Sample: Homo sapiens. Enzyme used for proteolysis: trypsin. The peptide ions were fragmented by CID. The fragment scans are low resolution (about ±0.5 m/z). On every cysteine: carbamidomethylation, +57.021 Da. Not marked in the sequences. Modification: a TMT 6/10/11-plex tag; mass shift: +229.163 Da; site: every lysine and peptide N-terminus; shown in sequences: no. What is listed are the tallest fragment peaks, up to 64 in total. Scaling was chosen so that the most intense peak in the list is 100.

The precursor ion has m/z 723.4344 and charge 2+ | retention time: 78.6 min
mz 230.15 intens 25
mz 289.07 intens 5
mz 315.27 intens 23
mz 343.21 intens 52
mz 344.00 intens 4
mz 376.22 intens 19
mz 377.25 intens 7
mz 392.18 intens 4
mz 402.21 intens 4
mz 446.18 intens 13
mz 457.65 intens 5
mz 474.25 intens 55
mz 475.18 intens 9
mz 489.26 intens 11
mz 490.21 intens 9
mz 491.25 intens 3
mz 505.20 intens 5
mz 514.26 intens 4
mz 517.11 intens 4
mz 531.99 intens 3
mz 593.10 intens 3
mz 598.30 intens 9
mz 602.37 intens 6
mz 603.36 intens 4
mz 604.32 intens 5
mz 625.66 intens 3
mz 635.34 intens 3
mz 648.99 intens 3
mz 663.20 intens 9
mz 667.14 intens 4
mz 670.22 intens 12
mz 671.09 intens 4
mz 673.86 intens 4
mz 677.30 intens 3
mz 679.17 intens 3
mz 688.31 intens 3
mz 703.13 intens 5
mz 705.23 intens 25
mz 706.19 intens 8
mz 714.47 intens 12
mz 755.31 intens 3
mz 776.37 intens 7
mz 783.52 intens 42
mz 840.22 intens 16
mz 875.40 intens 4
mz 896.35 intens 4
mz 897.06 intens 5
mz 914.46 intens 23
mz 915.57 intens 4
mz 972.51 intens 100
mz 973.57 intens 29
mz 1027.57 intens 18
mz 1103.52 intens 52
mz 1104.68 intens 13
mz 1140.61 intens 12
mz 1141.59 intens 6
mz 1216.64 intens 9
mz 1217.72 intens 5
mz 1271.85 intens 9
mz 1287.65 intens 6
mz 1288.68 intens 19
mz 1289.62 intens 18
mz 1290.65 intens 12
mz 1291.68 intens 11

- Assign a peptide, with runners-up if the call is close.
  1) LMPVIMIIMR	0.99

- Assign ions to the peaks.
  {"y2-NH3": 289.07, "a1": 315.27, "b1": 343.21, "y3-NH3": 402.21, "a2": 446.18, "b2": 474.25, "b2 13C": 475.18, "y4-H2O": 514.26, "y5": 663.20, "b4": 670.22, "b4 13C": 671.09, "precursor-H2O++": 714.47, "y6": 776.37, "b5": 783.52, "y7": 875.40, "b6": 914.46, "b6 13C": 915.57, "y8": 972.51, "y8 13C": 973.57, "b7": 1027.57, "y9": 1103.52, "y9 13C": 1104.68, "b8": 1140.61, "b8 13C": 1141.59}